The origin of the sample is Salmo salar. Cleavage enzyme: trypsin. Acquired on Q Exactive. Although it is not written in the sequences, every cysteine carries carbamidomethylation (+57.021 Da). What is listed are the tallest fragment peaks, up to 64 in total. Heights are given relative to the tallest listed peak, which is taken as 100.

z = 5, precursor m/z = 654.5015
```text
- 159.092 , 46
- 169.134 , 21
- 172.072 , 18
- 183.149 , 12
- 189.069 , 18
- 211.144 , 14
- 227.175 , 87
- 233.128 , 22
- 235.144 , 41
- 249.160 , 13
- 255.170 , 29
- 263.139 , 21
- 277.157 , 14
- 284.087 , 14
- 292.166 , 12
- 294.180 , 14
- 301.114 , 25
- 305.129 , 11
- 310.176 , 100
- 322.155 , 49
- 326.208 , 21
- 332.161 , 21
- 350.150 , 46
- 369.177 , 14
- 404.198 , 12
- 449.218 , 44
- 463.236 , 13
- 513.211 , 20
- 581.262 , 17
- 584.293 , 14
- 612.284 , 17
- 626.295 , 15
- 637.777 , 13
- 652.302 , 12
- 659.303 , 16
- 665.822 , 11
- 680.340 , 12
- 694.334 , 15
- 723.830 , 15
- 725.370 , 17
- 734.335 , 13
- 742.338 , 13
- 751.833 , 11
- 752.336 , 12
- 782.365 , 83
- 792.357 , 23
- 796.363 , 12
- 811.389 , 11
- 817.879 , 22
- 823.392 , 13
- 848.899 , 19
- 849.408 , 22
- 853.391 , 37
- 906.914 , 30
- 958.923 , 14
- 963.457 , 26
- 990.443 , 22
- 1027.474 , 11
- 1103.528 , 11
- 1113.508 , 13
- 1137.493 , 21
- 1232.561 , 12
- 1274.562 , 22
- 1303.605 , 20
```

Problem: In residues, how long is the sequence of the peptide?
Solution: Number of residues: 27.

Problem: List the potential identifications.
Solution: VYWYLMGMGNEIDIHTAHFHGHSFDYK (confident)

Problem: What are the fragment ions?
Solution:
310.176: y2
659.303: y5
796.363: y6
853.391: y7
990.443: y8
1137.493: y9
1274.562: y10
637.777: y10^2
723.830: y12^2
792.357: y13^2
848.899: y14^2
1027.474: y17^2
742.338: y19^3
263.139: b2
449.218: b3
612.284: b4
725.370: b5
292.166: y2-H2O
235.144: a2
817.879: precursor^4
301.114: internal GNE
463.236: internal WYL
513.211: internal YWY
626.295: internal YWYL
159.092: imm W
849.408: y14^2 iso1

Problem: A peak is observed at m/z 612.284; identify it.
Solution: The signal at m/z 612.284 corresponds to b4, namely the first 4 residues (VYWY), charge 1+.